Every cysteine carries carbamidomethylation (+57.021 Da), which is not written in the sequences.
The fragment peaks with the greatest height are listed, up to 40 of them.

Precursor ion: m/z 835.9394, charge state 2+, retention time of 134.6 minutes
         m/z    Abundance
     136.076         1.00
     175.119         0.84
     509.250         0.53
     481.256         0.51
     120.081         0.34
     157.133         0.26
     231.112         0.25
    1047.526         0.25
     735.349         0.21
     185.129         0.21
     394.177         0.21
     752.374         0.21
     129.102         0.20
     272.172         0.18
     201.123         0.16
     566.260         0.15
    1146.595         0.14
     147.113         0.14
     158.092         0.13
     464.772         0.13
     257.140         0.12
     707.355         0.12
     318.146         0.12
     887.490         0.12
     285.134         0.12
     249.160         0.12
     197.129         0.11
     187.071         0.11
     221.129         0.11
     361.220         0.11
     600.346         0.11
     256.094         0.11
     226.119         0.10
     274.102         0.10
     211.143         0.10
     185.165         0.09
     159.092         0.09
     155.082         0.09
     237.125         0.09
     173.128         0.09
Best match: FTYLVCSSLGGPLTR 90%
Mods: only the fixed ones | Chemical formula: C75H119N19O22S | Monoisotopic mass: 1669.8498 Da | Precursor error: +8.7 ppm | Bonds covered: 5 of 14 | Source protein: Flagellar radial spoke protein 4 (RSP4, Q01656) | Organism: Chlamydomonas reinhardtii | Order not fixed by the main ion series: F1-L4, S7-L9, G10-T14
Peak assignments: immonium F (120.081), immonium Y (136.076), GP internal (155.082), y1-NH3 (158.092), SL-CO internal (173.128), y1 (175.119), SL internal (201.123), PL internal (211.143), a2 (221.129), b2-H2O (231.112), b3-H2O (394.177), y6 (600.346), y9 (887.490), y10 (1047.526), y11 (1146.595)

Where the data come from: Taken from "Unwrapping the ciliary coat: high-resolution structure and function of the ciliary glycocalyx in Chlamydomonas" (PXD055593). Source species: Chlamydomonas reinhardtii. Sample conditions: strain: M32; genotype: wild type; material: isolated cilia. The protease here was trypsin. Data were collected with HCD fragmentation on Q Exactive HF.